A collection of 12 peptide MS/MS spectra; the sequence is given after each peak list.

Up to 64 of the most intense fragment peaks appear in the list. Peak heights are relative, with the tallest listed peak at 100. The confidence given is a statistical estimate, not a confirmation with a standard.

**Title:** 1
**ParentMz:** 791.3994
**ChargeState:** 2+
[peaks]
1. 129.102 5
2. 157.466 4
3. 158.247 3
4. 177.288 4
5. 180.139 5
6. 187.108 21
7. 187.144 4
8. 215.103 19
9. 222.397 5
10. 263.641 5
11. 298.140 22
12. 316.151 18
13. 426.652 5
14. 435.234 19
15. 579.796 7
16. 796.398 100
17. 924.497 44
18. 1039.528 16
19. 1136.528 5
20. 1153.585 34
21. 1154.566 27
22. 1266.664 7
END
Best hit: DVTINDKPTYPYR, 99%
Calculated mass: 1580.7835 Da
Precursor error: +0.5 ppm
Bond coverage: 7 of 12
Ions assigned:
435.234	y3
796.398	y6
924.497	y7
1039.528	y8
1153.585	y9
1266.664	y10
215.103	b2
316.151	b3
1136.528	y9-NH3
298.140	b3-H2O
187.108	a2

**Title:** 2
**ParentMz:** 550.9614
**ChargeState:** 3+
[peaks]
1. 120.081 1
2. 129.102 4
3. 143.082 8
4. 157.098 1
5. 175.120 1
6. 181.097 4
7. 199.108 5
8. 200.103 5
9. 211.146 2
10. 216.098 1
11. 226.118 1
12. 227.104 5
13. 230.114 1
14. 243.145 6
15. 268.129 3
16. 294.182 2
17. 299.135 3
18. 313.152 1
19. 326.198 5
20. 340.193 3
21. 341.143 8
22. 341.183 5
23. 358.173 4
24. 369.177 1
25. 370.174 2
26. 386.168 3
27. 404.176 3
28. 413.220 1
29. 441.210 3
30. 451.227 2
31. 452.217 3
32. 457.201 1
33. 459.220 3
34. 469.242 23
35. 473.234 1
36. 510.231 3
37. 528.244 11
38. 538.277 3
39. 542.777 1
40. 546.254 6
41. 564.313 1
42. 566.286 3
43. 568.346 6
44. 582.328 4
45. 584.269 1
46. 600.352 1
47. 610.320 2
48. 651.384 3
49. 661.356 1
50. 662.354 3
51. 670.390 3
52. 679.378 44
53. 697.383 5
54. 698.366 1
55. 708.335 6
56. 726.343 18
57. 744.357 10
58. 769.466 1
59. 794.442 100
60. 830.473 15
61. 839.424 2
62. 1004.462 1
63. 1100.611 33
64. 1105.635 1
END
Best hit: AASGATSPTIPENKPLP, 99%
Calculated mass: 1649.8625 Da
Precursor error: -0.0 ppm
Bond coverage: 9 of 16
Ions assigned:
568.346	y5
697.383	y6
794.442	y7
1105.635	y10
143.082	b2
230.114	b3
358.173	b5
459.220	b6
546.254	b7
744.357	b9
211.146	y2-H2O
679.378	y6-H2O
340.193	y6-H2O++
441.210	b6-H2O
528.244	b7-H2O
726.343	b9-H2O
839.424	b10-H2O
181.097	PT-H2O internal
199.108	PT internal
216.098	ASG internal
227.104	PE internal
243.145	NK internal
469.242	PENK internal

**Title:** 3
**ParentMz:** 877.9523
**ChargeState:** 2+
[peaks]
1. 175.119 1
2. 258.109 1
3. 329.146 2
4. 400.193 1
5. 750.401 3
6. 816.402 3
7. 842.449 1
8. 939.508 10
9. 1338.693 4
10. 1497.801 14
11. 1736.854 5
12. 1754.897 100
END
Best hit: AADAAPYRPPPPFAASR, 90%
Calculated mass: 1753.8900 Da
Precursor error: +0.0 ppm
Bond coverage: 5 of 16
Ions assigned:
175.119	y1
842.449	y8
939.508	y9
1497.801	y14
258.109	b3
329.146	b4
816.402	b8
1338.693	y12-NH3
400.193	b8-NH3++
1754.897	prec

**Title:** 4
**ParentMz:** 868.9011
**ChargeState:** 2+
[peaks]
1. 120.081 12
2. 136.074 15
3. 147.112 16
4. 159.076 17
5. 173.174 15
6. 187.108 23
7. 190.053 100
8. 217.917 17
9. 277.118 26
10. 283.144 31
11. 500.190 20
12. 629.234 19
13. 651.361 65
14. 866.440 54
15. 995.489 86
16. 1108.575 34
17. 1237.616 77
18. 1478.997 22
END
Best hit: (ac)-M(ox)YFEIENTPEHIR, 99%
Calculated mass: 1735.7876 Da
Precursor error: +0.0 ppm
Bond coverage: 6 of 12
Ions assigned:
651.361	y5
866.440	y7
995.489	y8
1108.575	y9
1237.616	y10
190.053	b1
500.190	b3
629.234	b4
277.118	FE internal
120.081	immonium F
136.074	immonium Y

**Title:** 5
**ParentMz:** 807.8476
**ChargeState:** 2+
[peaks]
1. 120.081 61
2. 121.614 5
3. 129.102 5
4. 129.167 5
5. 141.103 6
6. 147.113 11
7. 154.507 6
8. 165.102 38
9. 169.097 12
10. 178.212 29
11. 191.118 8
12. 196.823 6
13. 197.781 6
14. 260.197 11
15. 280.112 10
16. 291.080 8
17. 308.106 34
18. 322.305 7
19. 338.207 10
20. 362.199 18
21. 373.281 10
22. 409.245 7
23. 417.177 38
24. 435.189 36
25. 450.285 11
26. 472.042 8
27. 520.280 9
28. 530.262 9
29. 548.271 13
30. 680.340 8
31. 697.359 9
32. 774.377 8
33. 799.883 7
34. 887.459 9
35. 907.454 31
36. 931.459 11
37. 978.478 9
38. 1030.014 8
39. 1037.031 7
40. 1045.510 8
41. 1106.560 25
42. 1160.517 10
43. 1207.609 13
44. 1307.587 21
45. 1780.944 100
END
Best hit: FC(cam)FDNSFSTFSQK, 99%
Calculated mass: 1613.6820 Da
Precursor error: -0.9 ppm
Bond coverage: 7 of 12
Ions assigned:
147.113	y1
362.199	y3
697.359	y6
931.459	y8
1045.510	y9
1160.517	y10
1307.587	y11
308.106	b2
129.102	y1-H2O
280.112	a2
120.081	immonium F

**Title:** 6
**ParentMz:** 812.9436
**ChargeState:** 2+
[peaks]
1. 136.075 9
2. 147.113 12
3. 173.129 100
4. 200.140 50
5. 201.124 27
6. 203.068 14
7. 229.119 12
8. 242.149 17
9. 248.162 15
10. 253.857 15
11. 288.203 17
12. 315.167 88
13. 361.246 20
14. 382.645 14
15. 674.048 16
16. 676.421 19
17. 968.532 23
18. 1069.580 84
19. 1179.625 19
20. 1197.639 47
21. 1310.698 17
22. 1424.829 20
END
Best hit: TVNLQTEYTTLLTK, 99%
Calculated mass: 1623.8720 Da
Precursor error: +0.4 ppm
Bond coverage: 9 of 13
Ions assigned:
147.113	y1
248.162	y2
361.246	y3
676.421	y6
968.532	y8
1069.580	y9
1197.639	y10
201.124	b2
315.167	b3
1179.625	y10-H2O
173.129	a2
242.149	LQ internal
136.075	immonium Y

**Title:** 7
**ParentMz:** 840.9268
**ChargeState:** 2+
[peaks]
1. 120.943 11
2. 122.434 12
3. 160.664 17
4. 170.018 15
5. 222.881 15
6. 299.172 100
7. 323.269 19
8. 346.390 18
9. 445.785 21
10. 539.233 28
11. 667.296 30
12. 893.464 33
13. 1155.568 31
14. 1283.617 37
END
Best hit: VAQVQDFILQMC(cam)TK, 90%
Calculated mass: 1679.8375 Da
Precursor error: +0.9 ppm
Bond coverage: 6 of 13
Ions assigned:
539.233	y4
667.296	y5
893.464	y7
1155.568	y9
1283.617	y10
299.172	b3

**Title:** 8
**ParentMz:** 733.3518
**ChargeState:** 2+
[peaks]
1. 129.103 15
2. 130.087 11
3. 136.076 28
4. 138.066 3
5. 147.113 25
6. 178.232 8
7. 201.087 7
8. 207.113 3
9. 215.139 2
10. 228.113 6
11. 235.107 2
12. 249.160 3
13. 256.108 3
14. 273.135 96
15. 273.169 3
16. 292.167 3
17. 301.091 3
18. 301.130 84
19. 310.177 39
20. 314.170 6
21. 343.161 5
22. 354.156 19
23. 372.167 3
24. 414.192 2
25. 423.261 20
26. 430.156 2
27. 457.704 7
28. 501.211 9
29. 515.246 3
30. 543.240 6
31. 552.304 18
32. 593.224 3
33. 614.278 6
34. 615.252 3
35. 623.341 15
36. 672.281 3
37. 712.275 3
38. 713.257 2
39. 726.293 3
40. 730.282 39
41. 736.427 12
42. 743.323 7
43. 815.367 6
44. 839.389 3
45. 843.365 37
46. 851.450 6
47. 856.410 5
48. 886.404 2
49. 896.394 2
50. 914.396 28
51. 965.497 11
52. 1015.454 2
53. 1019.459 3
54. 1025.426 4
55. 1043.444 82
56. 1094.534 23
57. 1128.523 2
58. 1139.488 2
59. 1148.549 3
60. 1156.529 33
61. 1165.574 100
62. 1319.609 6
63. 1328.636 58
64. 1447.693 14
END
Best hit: HYAENDLAELYK, 99%
Calculated mass: 1464.6885 Da
Precursor error: +0.4 ppm
Bond coverage: 11 of 11
Ions assigned:
147.113	y1
310.177	y2
423.261	y3
552.304	y4
623.341	y5
736.427	y6
851.450	y7
965.497	y8
1094.534	y9
1165.574	y10
1328.636	y11
301.130	b2
372.167	b3
501.211	b4
615.252	b5
730.282	b6
843.365	b7
914.396	b8
457.704	b8++
1043.444	b9
1156.529	b10
129.103	y1-H2O
130.087	y1-NH3
292.167	y2-H2O
1148.549	y10-NH3
354.156	b3-H2O
712.275	b6-H2O
713.257	b6-NH3
896.394	b8-H2O
1025.426	b9-H2O
273.135	a2
815.367	a7
886.404	a8
1015.454	a9
201.087	AE internal
207.113	YA-CO internal
235.107	YA internal
314.170	LAE internal
343.161	NDL internal
430.156	AEND internal
136.076	immonium Y

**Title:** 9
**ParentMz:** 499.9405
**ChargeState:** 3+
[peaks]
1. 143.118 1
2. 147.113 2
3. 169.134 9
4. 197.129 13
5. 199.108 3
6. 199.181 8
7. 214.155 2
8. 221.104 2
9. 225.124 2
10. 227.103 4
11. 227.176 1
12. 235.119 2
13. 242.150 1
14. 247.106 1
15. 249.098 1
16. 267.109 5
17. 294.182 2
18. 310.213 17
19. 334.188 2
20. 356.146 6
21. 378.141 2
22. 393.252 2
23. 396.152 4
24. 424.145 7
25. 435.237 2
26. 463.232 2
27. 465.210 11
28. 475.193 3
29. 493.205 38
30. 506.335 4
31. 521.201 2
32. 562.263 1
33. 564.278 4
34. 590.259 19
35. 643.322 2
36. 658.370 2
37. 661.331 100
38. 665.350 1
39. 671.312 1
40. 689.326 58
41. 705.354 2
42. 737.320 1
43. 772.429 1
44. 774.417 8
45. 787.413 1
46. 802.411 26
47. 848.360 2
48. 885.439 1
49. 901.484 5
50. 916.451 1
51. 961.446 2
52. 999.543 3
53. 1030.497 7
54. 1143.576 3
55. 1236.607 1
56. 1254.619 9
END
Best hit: LLQINEEHNIFK, 90%
Calculated mass: 1496.7987 Da
Precursor error: +0.6 ppm
Bond coverage: 8 of 11
Ions assigned:
147.113	y1
294.182	y2
658.370	y5
787.413	y6
916.451	y7
1030.497	y8
1143.576	y9
227.176	b2
1254.619	y10-NH3
199.181	a2

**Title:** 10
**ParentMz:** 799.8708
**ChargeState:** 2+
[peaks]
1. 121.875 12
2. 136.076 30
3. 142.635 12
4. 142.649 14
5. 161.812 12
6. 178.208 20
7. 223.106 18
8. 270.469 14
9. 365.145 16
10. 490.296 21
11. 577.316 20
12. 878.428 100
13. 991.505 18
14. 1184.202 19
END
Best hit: NSYENIWDSLTEK, 90%
Calculated mass: 1597.7260 Da
Precursor error: +0.6 ppm
Bond coverage: 5 of 12
Ions assigned:
490.296	y4
577.316	y5
878.428	y7
991.505	y8
365.145	b3
136.076	immonium Y

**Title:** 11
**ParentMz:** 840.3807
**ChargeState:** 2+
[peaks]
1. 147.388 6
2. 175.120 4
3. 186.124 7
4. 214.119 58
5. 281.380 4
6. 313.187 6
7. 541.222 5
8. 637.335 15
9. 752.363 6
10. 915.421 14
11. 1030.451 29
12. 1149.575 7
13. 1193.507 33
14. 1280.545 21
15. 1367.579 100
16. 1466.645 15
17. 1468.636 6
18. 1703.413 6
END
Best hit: VNVSSYDYDFSVER, 99%
Calculated mass: 1678.7475 Da
Precursor error: -0.4 ppm
Bond coverage: 9 of 13
Ions assigned:
175.120	y1
637.335	y5
752.363	y6
915.421	y7
1030.451	y8
1193.507	y9
1280.545	y10
1367.579	y11
1466.645	y12
214.119	b2
313.187	b3
186.124	a2

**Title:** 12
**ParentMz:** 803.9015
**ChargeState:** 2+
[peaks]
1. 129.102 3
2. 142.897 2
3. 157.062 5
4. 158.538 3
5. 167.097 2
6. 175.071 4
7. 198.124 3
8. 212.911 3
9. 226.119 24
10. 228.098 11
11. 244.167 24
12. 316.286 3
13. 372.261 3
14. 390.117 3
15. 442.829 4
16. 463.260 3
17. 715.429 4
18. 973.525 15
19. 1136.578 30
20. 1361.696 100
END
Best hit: SSAPQYEELTEKPK, 99%
Calculated mass: 1605.7886 Da
Precursor error: -0.1 ppm
Bond coverage: 7 of 13
Ions assigned:
244.167	y2
372.261	y3
715.429	y6
973.525	y8
1136.578	y9
1361.696	y11
175.071	b2
129.102	y1-H2O
157.062	b2-H2O
228.098	b3-H2O
198.124	PQ-CO internal
226.119	PQ internal

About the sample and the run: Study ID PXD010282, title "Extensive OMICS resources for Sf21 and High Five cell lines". Species in the dataset: Spodoptera frugiperda and Trichoplusia ni. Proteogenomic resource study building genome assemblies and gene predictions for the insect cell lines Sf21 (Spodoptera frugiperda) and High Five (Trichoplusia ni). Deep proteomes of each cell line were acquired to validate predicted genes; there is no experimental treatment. Proteolysis: trypsin. Fragments with a clear isotope pattern were recalculated as singly charged ions.